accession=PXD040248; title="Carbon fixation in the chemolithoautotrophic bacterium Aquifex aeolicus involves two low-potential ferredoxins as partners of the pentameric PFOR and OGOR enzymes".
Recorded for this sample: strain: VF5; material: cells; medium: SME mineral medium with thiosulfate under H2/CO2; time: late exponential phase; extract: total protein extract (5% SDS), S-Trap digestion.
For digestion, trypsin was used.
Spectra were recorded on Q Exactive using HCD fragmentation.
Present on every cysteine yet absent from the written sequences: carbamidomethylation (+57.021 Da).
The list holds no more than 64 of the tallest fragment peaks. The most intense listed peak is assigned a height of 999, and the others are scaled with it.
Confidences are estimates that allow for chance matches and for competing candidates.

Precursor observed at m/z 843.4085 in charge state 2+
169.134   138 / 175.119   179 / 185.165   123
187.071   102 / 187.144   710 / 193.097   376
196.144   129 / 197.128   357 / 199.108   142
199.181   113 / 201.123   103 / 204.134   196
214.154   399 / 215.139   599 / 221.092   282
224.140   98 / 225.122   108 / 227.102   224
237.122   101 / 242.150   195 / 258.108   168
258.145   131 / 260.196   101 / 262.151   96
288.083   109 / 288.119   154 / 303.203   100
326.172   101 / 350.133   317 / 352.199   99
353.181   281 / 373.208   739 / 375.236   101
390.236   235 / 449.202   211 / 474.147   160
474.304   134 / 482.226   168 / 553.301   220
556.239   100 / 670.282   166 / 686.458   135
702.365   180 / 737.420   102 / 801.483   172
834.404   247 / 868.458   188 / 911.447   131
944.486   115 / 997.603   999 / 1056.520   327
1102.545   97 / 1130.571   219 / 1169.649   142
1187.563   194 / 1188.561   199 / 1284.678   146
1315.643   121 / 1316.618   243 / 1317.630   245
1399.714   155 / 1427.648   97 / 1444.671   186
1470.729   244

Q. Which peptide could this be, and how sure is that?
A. QIQEMGMMALYSVGK (prob. 0.99)

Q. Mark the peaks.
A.
  204.134 y2
  303.203 y3
  390.236 y4
  553.301 y5
  737.420 y7
  868.458 y8
  1056.520 y10
  1187.563 y11
  1316.618 y12
  1444.671 y13
  242.150 b2
  373.208 y4-NH3
  1427.648 y13-NH3
  224.140 b2-H2O
  225.122 b2-NH3
  352.199 b3-H2O
  353.181 b3-NH3
  482.226 b4-NH3
  670.282 b6-NH3
  214.154 a2
  834.404 parent-H2O^2
  1188.561 y11+i
  1317.630 y12+i
Further peaks fit a co-eluting peptide: GYEVITYTADVGQGEELSEIPEK, 3+, precursor 843.07. Ions: b2 221.092, b3 350.133, b4 449.202, y6 702.365, y12 1315.643